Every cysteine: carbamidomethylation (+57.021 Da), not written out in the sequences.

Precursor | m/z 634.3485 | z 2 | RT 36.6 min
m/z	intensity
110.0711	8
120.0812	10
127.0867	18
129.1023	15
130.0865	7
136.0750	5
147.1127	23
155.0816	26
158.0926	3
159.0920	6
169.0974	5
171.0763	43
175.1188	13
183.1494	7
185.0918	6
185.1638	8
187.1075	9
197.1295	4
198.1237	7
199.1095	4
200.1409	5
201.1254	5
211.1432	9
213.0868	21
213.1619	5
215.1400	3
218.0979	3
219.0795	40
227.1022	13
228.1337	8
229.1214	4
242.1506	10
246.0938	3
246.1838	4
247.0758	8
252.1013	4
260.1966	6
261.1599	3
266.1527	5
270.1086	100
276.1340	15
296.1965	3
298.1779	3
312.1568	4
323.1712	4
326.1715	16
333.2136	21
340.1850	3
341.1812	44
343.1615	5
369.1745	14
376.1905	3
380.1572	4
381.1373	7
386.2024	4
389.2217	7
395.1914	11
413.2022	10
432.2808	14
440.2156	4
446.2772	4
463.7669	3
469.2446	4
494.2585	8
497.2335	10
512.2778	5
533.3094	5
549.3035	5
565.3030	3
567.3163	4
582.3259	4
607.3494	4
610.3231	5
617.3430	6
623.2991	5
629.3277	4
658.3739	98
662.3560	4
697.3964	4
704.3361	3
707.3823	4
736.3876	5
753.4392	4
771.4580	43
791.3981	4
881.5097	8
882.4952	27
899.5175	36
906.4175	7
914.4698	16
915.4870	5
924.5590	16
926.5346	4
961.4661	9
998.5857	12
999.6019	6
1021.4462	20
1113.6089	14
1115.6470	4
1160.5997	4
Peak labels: {"147.1127": "y1", "246.1838": "y2", "333.2136": "y3", "432.2808": "y4", "658.3739": "y6", "771.4580": "y7", "899.5175": "y8", "998.5857": "y9", "1113.6089": "y10", "155.0816": "b2", "270.1086": "b3", "369.1745": "b4", "497.2335": "b5", "610.3231": "b6", "707.3823": "b7", "129.1023": "y1-H2O", "130.0865": "y1-NH3", "753.4392": "y7-H2O", "881.5097": "y8-H2O", "882.4952": "y8-NH3", "252.1013": "b3-H2O", "127.0867": "a2", "341.1812": "a4", "582.3259": "a6", "169.0974": "internal VS-H2O", "183.1494": "internal LP-CO", "185.0918": "internal PD-CO", "187.1075": "internal VS", "199.1095": "internal PE-CO", "200.1409": "internal VQ-CO", "211.1432": "internal LP", "213.0868": "internal PD", "227.1022": "internal PE", "228.1337": "internal VQ", "242.1506": "internal QL", "312.1568": "internal PDV", "326.1715": "internal PEV", "340.1850": "internal LPE", "343.1615": "internal DVQ", "413.2022": "internal PEVS", "440.2156": "internal PDVQ"}
First choice: GPDVQLPEVSVK 0.99
Modified residues: none | Formula: C56H94N14O19 | Error: +0.4 ppm | Matched intensity: 62% | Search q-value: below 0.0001 | Protein: AHNAK nucleoprotein (AHNAK, A0A3Q1NE82) | Protein positions: 684-695 | Residues whose order the peaks leave open: G1-P2
Another precursor seems to contribute: DMDDEESWIK, 2+, precursor 634.26. Ions: b2 247.0758, y2 260.1966, y3 446.2772, y4 533.3094, y7 906.4175, y8 1021.4462

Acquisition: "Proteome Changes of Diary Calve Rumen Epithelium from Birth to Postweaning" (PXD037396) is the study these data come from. Organism(s): Bos taurus. Digest: trypsin. Peptides were fragmented with HCD and the spectra were recorded on Q Exactive HF.